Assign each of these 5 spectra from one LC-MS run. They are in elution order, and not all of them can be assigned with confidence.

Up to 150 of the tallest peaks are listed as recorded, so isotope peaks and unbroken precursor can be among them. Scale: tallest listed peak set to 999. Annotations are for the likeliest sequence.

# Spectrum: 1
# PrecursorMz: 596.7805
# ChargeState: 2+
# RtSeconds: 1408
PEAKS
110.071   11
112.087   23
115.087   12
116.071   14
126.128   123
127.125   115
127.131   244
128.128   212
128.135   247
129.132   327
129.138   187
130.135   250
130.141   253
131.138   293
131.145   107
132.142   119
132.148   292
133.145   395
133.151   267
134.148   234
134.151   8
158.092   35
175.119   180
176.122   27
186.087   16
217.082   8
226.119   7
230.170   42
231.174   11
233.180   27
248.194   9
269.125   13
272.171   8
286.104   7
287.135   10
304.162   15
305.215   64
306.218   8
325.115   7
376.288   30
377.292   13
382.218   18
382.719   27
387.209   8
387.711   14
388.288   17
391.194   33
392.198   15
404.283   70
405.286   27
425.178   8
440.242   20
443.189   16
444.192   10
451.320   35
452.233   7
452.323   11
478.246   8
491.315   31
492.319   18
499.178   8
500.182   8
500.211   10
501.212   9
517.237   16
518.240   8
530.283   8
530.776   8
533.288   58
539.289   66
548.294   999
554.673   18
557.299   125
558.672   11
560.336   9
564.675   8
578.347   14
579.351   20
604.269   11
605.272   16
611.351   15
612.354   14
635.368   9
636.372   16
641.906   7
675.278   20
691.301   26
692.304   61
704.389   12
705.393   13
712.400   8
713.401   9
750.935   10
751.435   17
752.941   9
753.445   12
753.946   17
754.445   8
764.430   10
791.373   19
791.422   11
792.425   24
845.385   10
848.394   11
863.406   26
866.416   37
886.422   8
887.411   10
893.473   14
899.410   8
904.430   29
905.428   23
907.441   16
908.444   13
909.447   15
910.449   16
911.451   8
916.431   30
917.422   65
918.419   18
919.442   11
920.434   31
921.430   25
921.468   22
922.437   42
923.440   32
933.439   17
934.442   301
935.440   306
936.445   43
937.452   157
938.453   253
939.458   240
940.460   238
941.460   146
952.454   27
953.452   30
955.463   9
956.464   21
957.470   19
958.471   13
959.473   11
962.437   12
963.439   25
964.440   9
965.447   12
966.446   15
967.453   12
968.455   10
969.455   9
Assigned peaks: 175.119 (y1); 304.162 (y2); 391.194 (y3); 404.283 (b1); 491.315 (b2); 578.347 (b3); 635.368 (b4); 158.092 (y1-NH3); 287.135 (y2-NH3); 517.237 (y5-H3PO4); 604.269 (y6-H3PO4); 691.301 (y7-H3PO4); 560.336 (b3-H2O); 704.389 (b5-H3PO4); 791.422 (b6-H3PO4); 376.288 (a1); 112.087 (immonium R-NH3); 305.215 (cleaved tag); 126.128 (tag reporter); 127.125 (tag reporter); 127.131 (tag reporter); 128.128 (tag reporter); 128.135 (tag reporter); 129.132 (tag reporter); 129.138 (tag reporter); 130.135 (tag reporter); 130.141 (tag reporter); 131.138 (tag reporter); 131.145 (tag reporter); 132.142 (tag reporter); 132.148 (tag reporter); 133.145 (tag reporter); 133.151 (tag reporter); 134.148 (tag reporter); 134.151 (tag reporter); 176.122 (y1 isotope); 306.218 (cleaved tag isotope); 377.292 (a1 isotope); 392.198 (y3 isotope); 405.286 (b1 isotope); 492.319 (b2 isotope); 518.240 (y5-H3PO4 isotope)
Possible sequences:
#1 [TMTpro]-VSSGS[Phospho]SER	0.85
Modifications: a TMTpro tag on the N-terminus and phosphorylation on S5
Error: +0.6 ppm
Bond coverage: 7 of 7
Protein: Cytokine-like nuclear factor N-PAC (GLYR1, Q49A26)
Position in protein: 147-154
Species: Homo sapiens

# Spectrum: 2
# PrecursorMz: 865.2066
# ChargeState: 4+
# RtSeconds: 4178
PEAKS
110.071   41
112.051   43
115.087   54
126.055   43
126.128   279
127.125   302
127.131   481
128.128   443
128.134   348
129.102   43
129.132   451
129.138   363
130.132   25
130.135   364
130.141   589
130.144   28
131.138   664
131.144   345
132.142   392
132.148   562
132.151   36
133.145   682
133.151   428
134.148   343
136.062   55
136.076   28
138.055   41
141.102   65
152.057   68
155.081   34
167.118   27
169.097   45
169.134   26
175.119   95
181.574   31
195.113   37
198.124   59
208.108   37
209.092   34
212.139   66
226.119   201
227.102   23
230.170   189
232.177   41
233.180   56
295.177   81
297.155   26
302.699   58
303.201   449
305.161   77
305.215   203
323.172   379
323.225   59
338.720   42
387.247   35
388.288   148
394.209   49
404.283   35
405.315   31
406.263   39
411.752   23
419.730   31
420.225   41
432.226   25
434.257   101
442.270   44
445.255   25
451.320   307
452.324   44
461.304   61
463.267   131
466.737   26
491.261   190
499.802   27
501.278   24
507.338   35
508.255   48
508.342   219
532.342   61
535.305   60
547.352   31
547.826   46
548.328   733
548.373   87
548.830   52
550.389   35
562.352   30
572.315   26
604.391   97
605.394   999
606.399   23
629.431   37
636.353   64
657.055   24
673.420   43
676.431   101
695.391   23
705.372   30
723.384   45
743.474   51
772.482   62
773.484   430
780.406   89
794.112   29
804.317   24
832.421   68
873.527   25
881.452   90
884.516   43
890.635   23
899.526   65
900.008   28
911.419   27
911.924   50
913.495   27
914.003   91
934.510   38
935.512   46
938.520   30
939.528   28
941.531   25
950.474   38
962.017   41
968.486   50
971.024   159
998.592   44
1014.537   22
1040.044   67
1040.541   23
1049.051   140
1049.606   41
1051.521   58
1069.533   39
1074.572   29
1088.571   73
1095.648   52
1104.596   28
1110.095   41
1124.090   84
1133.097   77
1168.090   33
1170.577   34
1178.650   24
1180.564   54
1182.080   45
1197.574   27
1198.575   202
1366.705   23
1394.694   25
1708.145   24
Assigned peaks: 451.320 (y1); 508.342 (y2); 605.394 (y3); 303.201 (y3^2+); 676.431 (y4); 338.720 (y4^2+); 773.484 (y5); 387.247 (y5^2+); 998.592 (y7); 499.802 (y7^2+); 1095.648 (y8); 548.328 (y8^2+); 434.257 (b1); 535.305 (b2); 636.353 (b3); 723.384 (b4); 780.406 (b5); 881.452 (b6); 968.486 (b7); 1069.533 (b8); 1198.575 (b9); 1394.694 (b11); 914.003 (b12^2+); 971.024 (b13^2+); 1014.537 (b14^2+); 1182.080 (b17^2+); 884.516 (y6-NH3); 705.372 (b4-H2O); 950.474 (b7-H2O); 1051.521 (b8-H2O); 1180.564 (b9-H2O); 962.017 (b13-H2O^2+); 1049.051 (b15-H3PO4^2+); 1133.097 (b17-H3PO4^2+); 406.263 (a1); 695.391 (a4); 1170.577 (a9); 1366.705 (a11); 141.102 (int PA-CO); 155.081 (int PG); 167.118 (int PP-CO); 169.097 (int PA); 195.113 (int PP); 198.124 (int PQ-CO); 209.092 (int EP-H2O); 226.119 (int PQ); 227.102 (int EP); 297.155 (int QPA); 323.172 (int PPQ); 394.209 (int APPQ); 420.225 (int PPQP); 491.261 (int PAPPQ); 547.352 (int K[TMTpro]N); 629.431 (int PVK[TMTpro]); 743.474 (int PVK[TMTpro]N); 305.215 (cleaved tag); 126.128 (tag reporter); 127.125 (tag reporter); 127.131 (tag reporter); 128.128 (tag reporter); 128.134 (tag reporter); 129.132 (tag reporter); 129.138 (tag reporter); 130.132 (tag reporter); 130.135 (tag reporter); 130.141 (tag reporter); 130.144 (tag reporter); 131.138 (tag reporter); 131.144 (tag reporter); 132.142 (tag reporter); 132.148 (tag reporter); 132.151 (tag reporter); 133.145 (tag reporter); 133.151 (tag reporter); 134.148 (tag reporter); 452.324 (y1 isotope); 548.830 (y8^2+ isotope); 606.399 (y3 isotope)
Possible sequences:
#1 [TMTpro]-ETTSGTSTEPVK[TMTpro]NSS[Phospho]PAPPQPAPGK[TMTpro]	0.85
#2 [TMTpro]-ETTSGTSTEPVK[TMTpro]NS[Phospho]SPAPPQPAPGK[TMTpro]	0.15
The fragments leave the site open.
Modifications: a TMTpro tag on the N-terminus, a TMTpro tag on K12, phosphorylation on S15 and a TMTpro tag on K25
Error: +0.4 ppm
Bond coverage: 20 of 24
Protein: Cyclin-dependent kinase 12 (CDK12, Q9NYV4)
Position in protein: 1069-1093
Species: Homo sapiens

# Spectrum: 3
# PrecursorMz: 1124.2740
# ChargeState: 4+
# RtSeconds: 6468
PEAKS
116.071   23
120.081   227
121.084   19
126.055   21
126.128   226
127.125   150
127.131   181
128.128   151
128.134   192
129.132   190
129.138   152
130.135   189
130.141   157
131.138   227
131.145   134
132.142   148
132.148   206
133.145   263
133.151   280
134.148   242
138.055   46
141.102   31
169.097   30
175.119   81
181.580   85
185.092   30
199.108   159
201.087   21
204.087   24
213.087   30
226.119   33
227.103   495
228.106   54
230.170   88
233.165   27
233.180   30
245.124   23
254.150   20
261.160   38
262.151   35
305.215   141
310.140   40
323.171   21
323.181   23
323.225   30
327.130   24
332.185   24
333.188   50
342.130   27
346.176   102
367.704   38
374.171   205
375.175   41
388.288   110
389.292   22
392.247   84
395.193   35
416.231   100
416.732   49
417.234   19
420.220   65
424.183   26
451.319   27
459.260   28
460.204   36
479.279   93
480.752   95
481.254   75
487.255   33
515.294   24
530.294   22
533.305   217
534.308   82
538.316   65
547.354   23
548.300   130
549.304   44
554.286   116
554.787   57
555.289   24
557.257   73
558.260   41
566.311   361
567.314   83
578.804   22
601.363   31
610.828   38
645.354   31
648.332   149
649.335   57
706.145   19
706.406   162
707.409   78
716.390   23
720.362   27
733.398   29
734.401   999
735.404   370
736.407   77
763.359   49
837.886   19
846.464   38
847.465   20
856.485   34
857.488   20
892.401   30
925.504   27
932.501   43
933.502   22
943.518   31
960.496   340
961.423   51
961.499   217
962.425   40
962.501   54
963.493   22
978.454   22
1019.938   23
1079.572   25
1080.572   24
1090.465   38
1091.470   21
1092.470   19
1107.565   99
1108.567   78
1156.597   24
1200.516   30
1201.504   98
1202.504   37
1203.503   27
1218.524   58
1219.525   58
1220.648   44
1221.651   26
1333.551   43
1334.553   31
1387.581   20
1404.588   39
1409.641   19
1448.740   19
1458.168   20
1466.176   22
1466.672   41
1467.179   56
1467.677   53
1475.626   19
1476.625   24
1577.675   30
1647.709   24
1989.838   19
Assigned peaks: 175.119 (y1); 262.151 (y2); 333.188 (y3); 420.220 (y4); 533.305 (y5); 648.332 (y6); 763.359 (y7); 892.401 (y8); 392.247 (b1); 479.279 (b2); 566.311 (b3); 734.401 (b5); 960.496 (b7); 1107.565 (b8); 1220.648 (b9); 245.124 (y2-NH3); 515.294 (y5-H2O); 961.423 (y9-H3PO4); 1090.465 (y10-H3PO4); 1218.524 (y11-H3PO4); 1333.551 (y12-H3PO4); 1404.588 (y13-H3PO4); 1475.626 (y14-H3PO4); 1647.709 (y16-H3PO4); 1466.176 (y25-H3PO4^2+); 548.300 (b3-H2O); 645.354 (b4-H2O); 716.390 (b5-H2O); 538.316 (a3); 706.406 (a5); 932.501 (a7); 1079.572 (a8); 141.102 (int PA-CO); 169.097 (int PA); 185.092 (int SP); 199.108 (int PE-CO); 201.087 (int EA); 213.087 (int PD); 227.103 (int PE); 233.165 (int FL-CO); 261.160 (int FL); 310.140 (int PPD); 327.130 (int PDN); 342.130 (int PDE); 374.171 (int PEF); 395.193 (int PAPE); 424.183 (int PPDN); 487.255 (int PEFL); 547.354 (int NK[TMTpro]); 846.464 (int PDNK[TMTpro]S); 856.485 (int PPDNK[TMTpro]); 943.518 (int PPDNK[TMTpro]S); 120.081 (immonium F); 305.215 (cleaved tag); 126.128 (tag reporter); 127.125 (tag reporter); 127.131 (tag reporter); 128.128 (tag reporter); 128.134 (tag reporter); 129.132 (tag reporter); 129.138 (tag reporter); 130.135 (tag reporter); 130.141 (tag reporter); 131.138 (tag reporter); 131.145 (tag reporter); 132.142 (tag reporter); 132.148 (tag reporter); 133.145 (tag reporter); 133.151 (tag reporter); 134.148 (tag reporter); 121.084 (immonium F isotope); 228.106 (int PE isotope); 375.175 (int PEF isotope); 534.308 (y5 isotope); 549.304 (b3-H2O isotope); 567.314 (b3 isotope); 649.335 (y6 isotope); 707.409 (a5 isotope); 735.404 (b5 isotope); 736.407 (b5 2nd isotope); 847.465 (int PDNK[TMTpro]S isotope); 857.488 (int PPDNK[TMTpro] isotope); 933.502 (a7 isotope); 961.499 (b7 isotope); 962.425 (y9-H3PO4 isotope); 962.501 (b7 2nd isotope); 1080.572 (a8 isotope); 1091.470 (y10-H3PO4 isotope); 1092.470 (y10-H3PO4 2nd isotope); 1108.567 (b8 isotope); 1219.525 (y11-H3PO4 isotope); 1221.651 (b9 isotope); 1334.553 (y12-H3PO4 isotope); 1466.672 (y25-H3PO4^2+ isotope); 1467.179 (y25-H3PO4^2+ 2nd isotope); 1467.677 (y25-H3PO4^2+ 3rd isotope); 1476.625 (y14-H3PO4 isotope)
Possible sequences:
#1 [TMTpro]-SSSPAPEFLASSPPDNK[TMTpro]SPDEATAADQES[Phospho]EDDLSASR	0.99
Modifications: a TMTpro tag on the N-terminus, a TMTpro tag on K17 and phosphorylation on S29
Error: +3.1 ppm
Bond coverage: 15 of 36
Protein: FERM, ARHGEF and pleckstrin domain-containing protein 1 (FARP1, Q9Y4F1)
Position in protein: 861-897
Species: Homo sapiens

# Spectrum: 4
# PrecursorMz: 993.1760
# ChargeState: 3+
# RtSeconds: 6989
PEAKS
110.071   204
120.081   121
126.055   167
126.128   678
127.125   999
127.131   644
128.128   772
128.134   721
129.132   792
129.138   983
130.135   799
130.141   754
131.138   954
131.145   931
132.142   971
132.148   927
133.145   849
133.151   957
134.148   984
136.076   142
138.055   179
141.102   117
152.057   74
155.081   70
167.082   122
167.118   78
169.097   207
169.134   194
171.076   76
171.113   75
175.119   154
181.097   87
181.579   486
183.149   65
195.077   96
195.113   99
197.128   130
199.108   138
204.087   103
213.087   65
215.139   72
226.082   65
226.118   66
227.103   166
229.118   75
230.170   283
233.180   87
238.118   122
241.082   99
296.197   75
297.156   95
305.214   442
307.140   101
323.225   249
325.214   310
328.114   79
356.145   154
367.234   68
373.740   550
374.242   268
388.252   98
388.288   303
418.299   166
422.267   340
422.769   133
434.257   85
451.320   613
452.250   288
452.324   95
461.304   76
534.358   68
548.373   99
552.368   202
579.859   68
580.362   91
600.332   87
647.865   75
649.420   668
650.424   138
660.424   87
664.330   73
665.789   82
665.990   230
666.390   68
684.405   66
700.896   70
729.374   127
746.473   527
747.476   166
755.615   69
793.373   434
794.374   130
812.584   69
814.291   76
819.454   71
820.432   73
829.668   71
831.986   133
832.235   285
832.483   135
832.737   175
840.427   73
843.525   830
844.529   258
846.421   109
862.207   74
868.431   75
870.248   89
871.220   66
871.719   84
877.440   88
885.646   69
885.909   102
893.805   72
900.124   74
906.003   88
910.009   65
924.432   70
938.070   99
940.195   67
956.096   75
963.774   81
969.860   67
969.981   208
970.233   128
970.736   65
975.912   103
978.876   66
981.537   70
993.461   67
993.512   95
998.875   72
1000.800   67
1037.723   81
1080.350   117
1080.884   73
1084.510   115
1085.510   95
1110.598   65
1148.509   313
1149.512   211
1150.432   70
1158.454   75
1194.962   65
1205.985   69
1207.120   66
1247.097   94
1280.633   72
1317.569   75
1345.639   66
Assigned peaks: 451.320 (y1); 552.368 (y2); 649.420 (y3); 325.214 (y3^2+); 746.473 (y4); 373.740 (y4^2+); 843.525 (y5); 422.267 (y5^2+); 452.250 (b1); 664.330 (b3); 793.373 (b4); 1148.509 (b7); 534.358 (y2-H2O); 600.332 (b3-CH4SO); 729.374 (b4-CH4SO); 1084.510 (b7-CH4SO); 1280.633 (b9-CH4SO); 296.197 (int PVV); 356.145 (int EPE); 367.234 (int PVVA); 305.214 (cleaved tag); 126.128 (tag reporter); 127.125 (tag reporter); 127.131 (tag reporter); 128.128 (tag reporter); 128.134 (tag reporter); 129.132 (tag reporter); 129.138 (tag reporter); 130.135 (tag reporter); 130.141 (tag reporter); 131.138 (tag reporter); 131.145 (tag reporter); 132.142 (tag reporter); 132.148 (tag reporter); 133.145 (tag reporter); 133.151 (tag reporter); 134.148 (tag reporter); 374.242 (y4^2+ isotope); 422.769 (y5^2+ isotope); 452.324 (y1 isotope); 650.424 (y3 isotope); 747.476 (y4 isotope); 794.374 (b4 isotope); 844.529 (y5 isotope); 1085.510 (b7-CH4SO isotope); 1149.512 (b7 isotope)
Possible sequences:
#1 [TMTpro]-M[Oxidation]PDEPEEPVVAVSS[Phospho]PAVPPPTK[TMTpro]	0.70
#2 [TMTpro]-M[Oxidation]PDEPEEPVVAVS[Phospho]SPAVPPPTK[TMTpro]	0.20
The fragments leave the site open.
Protein: Bromodomain-containing protein 4 (BRD4, O60885)
Position in protein: 457-478
Species: Homo sapiens

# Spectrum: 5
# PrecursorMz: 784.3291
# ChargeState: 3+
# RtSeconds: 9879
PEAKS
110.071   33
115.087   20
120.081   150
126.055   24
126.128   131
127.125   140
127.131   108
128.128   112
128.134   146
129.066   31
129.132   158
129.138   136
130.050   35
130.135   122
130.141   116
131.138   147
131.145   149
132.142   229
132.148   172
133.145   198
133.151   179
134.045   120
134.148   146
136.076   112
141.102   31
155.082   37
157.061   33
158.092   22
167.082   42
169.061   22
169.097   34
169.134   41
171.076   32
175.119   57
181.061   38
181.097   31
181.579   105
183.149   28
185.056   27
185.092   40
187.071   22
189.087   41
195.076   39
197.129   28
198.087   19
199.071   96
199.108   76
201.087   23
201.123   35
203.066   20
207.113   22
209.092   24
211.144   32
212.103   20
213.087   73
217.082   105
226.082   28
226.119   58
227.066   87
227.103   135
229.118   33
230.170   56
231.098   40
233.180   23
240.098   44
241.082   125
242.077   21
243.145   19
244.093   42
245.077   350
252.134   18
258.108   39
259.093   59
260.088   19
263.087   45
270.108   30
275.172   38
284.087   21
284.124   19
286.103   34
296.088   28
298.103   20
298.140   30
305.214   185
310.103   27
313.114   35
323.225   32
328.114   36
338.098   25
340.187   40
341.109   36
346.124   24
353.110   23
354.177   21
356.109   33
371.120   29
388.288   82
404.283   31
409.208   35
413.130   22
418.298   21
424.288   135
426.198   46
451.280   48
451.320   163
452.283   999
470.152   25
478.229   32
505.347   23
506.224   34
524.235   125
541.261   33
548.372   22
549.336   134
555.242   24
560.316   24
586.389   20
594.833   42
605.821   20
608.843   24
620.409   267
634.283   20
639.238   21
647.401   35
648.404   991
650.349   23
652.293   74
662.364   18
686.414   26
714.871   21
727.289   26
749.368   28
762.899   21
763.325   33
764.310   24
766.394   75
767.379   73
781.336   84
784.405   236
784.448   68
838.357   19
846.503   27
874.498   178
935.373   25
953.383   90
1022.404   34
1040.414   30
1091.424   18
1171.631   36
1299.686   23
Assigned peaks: 263.087 (y2); 452.283 (b1); 549.336 (b2); 648.404 (b3); 874.498 (b5); 245.077 (y2-H2O); 1171.631 (b8-H3PO4); 1299.686 (b9-H3PO4); 424.288 (a1); 620.409 (a3); 846.503 (a5); 169.061 (int EG-H2O); 169.134 (int PV-CO); 185.056 (int DS-H2O); 187.071 (int EG); 189.087 (int SE-CO); 197.129 (int PV); 199.071 (int SE-H2O); 199.108 (int PE-CO); 203.066 (int DS); 209.092 (int PE-H2O); 217.082 (int SE); 227.103 (int PE); 231.098 (int EE-CO); 240.098 (int QE-H2O); 241.082 (int EE-H2O); 242.077 (int GDS-H2O); 244.093 (int DQ); 258.108 (int QE); 259.093 (int EE); 260.088 (int GDS); 328.114 (int SEE-H2O); 340.187 (int PEL); 346.124 (int SEE); 120.081 (immonium F); 305.214 (cleaved tag); 126.128 (tag reporter); 127.125 (tag reporter); 127.131 (tag reporter); 128.128 (tag reporter); 128.134 (tag reporter); 129.132 (tag reporter); 129.138 (tag reporter); 130.135 (tag reporter); 130.141 (tag reporter); 131.138 (tag reporter); 131.145 (tag reporter); 132.142 (tag reporter); 132.148 (tag reporter); 133.145 (tag reporter); 133.151 (tag reporter); 134.148 (tag reporter)
Possible sequences:
#1 [TMTpro]-FPVPELS[Phospho]DQEGDSSSEED	0.70
#2 [TMTpro]-FPVPELSDQEGDSS[Phospho]SEED	0.05
#3 [TMTpro]-FPVPELSDQEGDS[Phospho]SSEED	0.05
#4 [TMTpro]-FPVPELSDQEGDSSS[Phospho]EED	0.05
The fragments leave the site open.
Protein: Protein pelota homolog (PELO, Q9BRX2)
Position in protein: 368-385
Species: Homo sapiens

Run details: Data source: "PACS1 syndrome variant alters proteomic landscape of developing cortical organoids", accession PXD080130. The biological material was derived from Homo sapiens. Sample conditions: material: cortical organoids. Enzymatic digestion was performed using trypsin. The peptide ions were fragmented by HCD; the mass spectrometer was Orbitrap Fusion Lumos.